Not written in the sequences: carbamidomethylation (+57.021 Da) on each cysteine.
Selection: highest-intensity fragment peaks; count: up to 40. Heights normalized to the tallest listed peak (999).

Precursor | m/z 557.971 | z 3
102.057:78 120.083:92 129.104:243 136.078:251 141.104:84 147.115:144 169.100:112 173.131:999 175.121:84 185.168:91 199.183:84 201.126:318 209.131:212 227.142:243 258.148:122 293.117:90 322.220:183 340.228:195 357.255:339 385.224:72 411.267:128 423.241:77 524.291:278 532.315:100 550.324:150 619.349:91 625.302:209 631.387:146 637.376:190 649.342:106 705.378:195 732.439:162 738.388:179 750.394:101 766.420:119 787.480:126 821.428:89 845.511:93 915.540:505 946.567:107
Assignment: HTDTAVILATGGSAMVK 0.90
Modified residues: none | Calculated mass: 1670.8662 Da | Explained intensity: 15% | Bonds covered: 6 of 16 | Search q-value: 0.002
Peak assignments:
| m/z | ion |
|---|---|
| 129.10 | y1-18 |
| 625.30 | b6 |
| 738.39 | b7 |
| 147.12 | y1 |
| 649.34 | y7 |
| 750.39 | y8 |
| 821.43 | y9 |
Apparently also in the isolation window: EGYEITTFR, charge 2, m/z 558.28; its peaks: y1 175.12, y3 423.24, y4 524.29, y5 637.38, y6 766.42

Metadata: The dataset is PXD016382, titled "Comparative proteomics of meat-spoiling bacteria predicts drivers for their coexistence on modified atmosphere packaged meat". Conditions of this sample: material: bacterial cells; medium: meat simulation medium; time: exponential growth phase. The proteins had been digested by trypsin. Which instrument and fragmentation? Q Exactive HF-X and HCD.